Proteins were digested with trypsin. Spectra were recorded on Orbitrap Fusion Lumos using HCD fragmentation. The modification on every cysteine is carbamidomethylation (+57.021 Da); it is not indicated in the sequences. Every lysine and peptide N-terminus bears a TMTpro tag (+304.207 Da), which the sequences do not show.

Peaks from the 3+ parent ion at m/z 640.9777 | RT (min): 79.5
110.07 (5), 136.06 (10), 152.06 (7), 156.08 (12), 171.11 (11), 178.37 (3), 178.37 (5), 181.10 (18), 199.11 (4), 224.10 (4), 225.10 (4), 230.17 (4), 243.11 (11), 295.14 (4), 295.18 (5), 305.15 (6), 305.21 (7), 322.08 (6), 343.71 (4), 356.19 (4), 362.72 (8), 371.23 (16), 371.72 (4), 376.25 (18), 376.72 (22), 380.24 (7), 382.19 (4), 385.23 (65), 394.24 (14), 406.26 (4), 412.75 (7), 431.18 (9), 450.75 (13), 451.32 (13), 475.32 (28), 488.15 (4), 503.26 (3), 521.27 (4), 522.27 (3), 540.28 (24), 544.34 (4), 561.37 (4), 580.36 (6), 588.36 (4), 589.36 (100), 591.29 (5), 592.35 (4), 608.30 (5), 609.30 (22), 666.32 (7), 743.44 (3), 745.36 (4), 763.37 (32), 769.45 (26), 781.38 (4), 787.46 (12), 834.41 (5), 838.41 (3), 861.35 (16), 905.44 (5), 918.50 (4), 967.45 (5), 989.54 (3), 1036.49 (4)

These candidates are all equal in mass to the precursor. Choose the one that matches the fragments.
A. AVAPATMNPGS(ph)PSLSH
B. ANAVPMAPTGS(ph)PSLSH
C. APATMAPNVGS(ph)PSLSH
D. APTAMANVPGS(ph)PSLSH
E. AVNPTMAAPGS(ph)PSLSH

Answer: E

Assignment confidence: confident, 98%
What each peak is: 156.08 y1; 243.11 y2; 356.19 y3; 540.28 y5; 861.35 y8; 431.18 y8++; 376.25 b1; 475.32 b2; 589.36 b3; 787.46 b5; 918.50 b6; 989.54 b7; 225.10 y2-H2O; 522.27 y5-H2O; 609.30 y6-H3PO4; 305.15 y6-H3PO4++; 666.32 y7-H3PO4; 763.37 y8-H3PO4; 382.19 y8-H3PO4++; 834.41 y9-H3PO4; 905.44 y10-H3PO4; 1036.49 y11-H3PO4; 769.45 b5-H2O; 561.37 a3; 171.11 int PT-CO; 181.10 int PT-H2O; 199.11 int PT; 322.08 int PGS(ph); 110.07 Imm-H; 305.21 tag ion